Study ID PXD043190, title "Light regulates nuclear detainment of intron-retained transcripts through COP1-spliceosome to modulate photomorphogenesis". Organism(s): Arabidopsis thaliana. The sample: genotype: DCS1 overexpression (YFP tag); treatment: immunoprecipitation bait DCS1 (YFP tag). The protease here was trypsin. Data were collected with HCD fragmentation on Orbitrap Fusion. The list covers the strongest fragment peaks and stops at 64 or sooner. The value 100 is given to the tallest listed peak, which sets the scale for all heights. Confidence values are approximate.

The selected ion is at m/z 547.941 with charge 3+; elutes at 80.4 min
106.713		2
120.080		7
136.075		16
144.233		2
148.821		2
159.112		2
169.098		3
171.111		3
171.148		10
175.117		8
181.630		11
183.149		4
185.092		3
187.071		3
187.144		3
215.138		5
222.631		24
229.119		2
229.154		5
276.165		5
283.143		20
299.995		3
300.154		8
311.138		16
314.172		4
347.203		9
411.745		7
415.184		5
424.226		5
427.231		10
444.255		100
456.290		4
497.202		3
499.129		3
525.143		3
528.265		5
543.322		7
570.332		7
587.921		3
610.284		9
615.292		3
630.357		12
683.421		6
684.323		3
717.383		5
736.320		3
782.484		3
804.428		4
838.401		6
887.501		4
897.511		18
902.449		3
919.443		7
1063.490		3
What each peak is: 175.117 [y1], 276.165 [y2], 347.203 [y3], 444.255 [y4], 222.631 [y4²⁺], 543.322 [y5], 630.357 [y6], 717.383 [y7], 919.443 [y9], 311.138 [b2], 424.226 [b3], 610.284 [b5], 838.401 [b7], 427.231 [y4-NH3], 283.143 [a2], 169.098 [int(PA)], 171.111 [int(IG)], 187.071 [int(GE)], 229.119 [int(ID)], 300.154 [int(IGE)], 415.184 [int(GEID)], 120.080 [immonium F], 136.075 [immonium Y]
Proposed peptides:
1) YFIGEIDSSSVPATR [99%]
Mods: none; Chemical formula: C73H112N18O25; Monoisotopic mass: 1640.8046 Da; Intensity explained: 67%; Observed mass: 1640.801 Da; Order not fixed by the main ion series: Y1-F2, G4-E5
Likely also present: VVDVLNPLAR (2+, m/z 548.33): 314.172 [b3], 456.290 [y4], 570.332 [y5], 683.421 [y6], 782.484 [y7], 897.511 [y8]